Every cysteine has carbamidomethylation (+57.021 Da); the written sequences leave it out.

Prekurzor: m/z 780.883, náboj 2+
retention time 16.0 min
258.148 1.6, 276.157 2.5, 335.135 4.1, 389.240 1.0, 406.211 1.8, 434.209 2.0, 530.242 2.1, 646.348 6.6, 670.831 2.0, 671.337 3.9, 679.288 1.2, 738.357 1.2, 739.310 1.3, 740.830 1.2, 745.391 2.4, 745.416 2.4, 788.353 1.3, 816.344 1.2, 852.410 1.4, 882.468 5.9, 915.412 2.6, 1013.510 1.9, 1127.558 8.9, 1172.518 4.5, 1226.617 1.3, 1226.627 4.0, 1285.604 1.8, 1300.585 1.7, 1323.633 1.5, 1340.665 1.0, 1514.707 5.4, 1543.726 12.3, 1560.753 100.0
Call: GYNVNMHVEQIEK
Confidence in the match: high
Mods: none
Monoisotopic mass: 1559.7402 Da
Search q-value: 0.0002
Protein match: Glutaredoxin-1 (PBANKA_0404700, A0A509AI28)
Location: 41-53
Stretches of unproven order: G1-Y2, E9-Q10, E12-K13
Ions assigned: 258.148: y2-H2O, 276.157: y2, 335.135: b3, 389.240: y3, 406.211: a4, 434.209: b4, 530.242: b5-H2O, 646.348: y5, 670.831: y11 2+, 679.288: b6, 745.416: y6, 788.353: a7, 816.344: b7, 882.468: y7, 915.412: b8, 1013.510: y8, 1127.558: y9, 1172.518: b10, 1226.617: y10, 1285.604: b11, 1323.633: y11-NH3, 1340.665: y11, 1560.753: parent

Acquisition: Proteins were cut into peptides with trypsin. The spectra were recorded on timsTOF Pro.